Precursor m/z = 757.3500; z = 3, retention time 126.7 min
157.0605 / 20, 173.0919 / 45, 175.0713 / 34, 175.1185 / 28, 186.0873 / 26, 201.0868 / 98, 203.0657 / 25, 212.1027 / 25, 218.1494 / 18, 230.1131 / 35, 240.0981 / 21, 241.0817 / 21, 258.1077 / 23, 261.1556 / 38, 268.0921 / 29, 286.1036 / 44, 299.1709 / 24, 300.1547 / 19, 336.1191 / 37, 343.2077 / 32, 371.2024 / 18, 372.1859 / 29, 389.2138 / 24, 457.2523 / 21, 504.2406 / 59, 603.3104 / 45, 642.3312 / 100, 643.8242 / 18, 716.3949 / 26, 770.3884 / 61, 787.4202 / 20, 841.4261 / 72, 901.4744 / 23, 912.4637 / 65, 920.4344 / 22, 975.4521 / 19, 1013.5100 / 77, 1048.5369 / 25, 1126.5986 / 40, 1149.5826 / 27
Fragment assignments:
261.1556	y2 +NK
389.2138	y3 +Q
504.2406	y4 +D
603.3104	y5 +V
716.3949	y6 +L
787.4202	y7 +A
901.4744	y8 +N
1048.5369	y9 +F
1149.5826	y10 +T
643.8242	y11^2 +H
203.0657	b2 +DS
371.2024	y3-H2O
372.1859	y3-NH3
975.4521	y16-NH3^2
286.1036	b3-H2O
175.0713	a2
299.1709	NAL internal
Possible peptides:
- DSTQEEFFHTFNALVDQNK (99%)
Modifications: none
Elemental formula: C100H144N26O35
Calculated monoisotopic mass: 2269.0287 Da
Error: -0.3 ppm
Explained intensity: 35%
From protein: Chromosomal replication initiator protein DnaA (dnaA, Q5LWV4)
Position in protein: 240-258
Species: Ruegeria pomeroyi

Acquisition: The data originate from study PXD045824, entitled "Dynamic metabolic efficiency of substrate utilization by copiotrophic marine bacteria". The study covers Alteromonas macleodii and Ruegeria pomeroyi DSS-3. Sample conditions: strain: DSS-3; material: cells; medium: acetate. Cleaved with trypsin. Spectra from Orbitrap Fusion.